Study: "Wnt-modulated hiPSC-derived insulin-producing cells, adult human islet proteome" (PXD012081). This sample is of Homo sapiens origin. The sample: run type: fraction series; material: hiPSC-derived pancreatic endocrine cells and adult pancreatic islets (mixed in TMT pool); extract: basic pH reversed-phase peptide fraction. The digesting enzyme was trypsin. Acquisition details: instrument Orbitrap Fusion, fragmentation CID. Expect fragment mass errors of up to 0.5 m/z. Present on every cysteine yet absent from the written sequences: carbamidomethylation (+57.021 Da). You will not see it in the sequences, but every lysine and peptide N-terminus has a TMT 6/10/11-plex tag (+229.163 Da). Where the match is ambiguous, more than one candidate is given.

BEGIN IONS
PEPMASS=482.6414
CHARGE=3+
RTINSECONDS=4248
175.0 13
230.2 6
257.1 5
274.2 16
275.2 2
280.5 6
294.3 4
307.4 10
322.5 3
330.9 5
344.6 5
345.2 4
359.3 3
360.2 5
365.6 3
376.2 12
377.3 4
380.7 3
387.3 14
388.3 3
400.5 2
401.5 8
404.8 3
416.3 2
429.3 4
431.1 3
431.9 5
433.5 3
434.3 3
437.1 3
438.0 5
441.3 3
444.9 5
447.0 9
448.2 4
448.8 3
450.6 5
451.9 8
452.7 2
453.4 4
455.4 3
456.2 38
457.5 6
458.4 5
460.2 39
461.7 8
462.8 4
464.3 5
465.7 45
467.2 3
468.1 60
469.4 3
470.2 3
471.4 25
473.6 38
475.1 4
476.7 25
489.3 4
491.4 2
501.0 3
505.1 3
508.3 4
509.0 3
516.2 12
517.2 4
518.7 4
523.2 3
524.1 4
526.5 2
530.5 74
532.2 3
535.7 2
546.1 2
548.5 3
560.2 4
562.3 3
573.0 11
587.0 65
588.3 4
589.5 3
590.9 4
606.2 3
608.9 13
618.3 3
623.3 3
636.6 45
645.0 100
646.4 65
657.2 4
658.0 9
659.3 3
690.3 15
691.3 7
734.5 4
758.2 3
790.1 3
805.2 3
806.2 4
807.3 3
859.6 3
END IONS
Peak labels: y1 (175.0) | y2 (274.2) | y3 (387.3) | y4 (516.2) | b3++ (401.5) | b4++ (465.7) | b5++ (530.5) | b6++ (587.0) | b7++ (636.6) | prec-H2O+++ (476.7) | y3 iso1 (388.3) | y4 iso1 (517.2)
Interpretation: KTLEEIVR
Confidence: 0.99
Formula: C59[13C]8H118N14[15N]2O18 | Mass error: +0.3 ppm | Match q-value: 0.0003 | Precursor neutral mass: 1444.902 Da